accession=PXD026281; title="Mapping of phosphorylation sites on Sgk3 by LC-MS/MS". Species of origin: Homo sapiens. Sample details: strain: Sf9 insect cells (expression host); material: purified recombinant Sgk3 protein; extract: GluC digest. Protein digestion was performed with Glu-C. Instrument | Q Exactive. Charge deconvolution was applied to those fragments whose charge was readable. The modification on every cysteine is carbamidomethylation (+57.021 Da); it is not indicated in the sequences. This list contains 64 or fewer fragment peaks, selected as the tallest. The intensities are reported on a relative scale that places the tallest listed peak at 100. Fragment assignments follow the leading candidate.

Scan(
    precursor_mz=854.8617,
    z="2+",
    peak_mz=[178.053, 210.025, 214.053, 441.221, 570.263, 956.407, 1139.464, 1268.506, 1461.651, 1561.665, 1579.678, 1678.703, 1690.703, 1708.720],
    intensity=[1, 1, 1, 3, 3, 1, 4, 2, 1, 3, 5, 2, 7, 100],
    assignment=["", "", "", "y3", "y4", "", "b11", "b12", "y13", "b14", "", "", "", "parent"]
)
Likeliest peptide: SCPSVSIPSSDEHRE, carrying a sodium ion in place of a proton (+21.982 Da) at an undetermined site, 40%; none of these, 60%
Precursor neutral mass: 1707.709 Da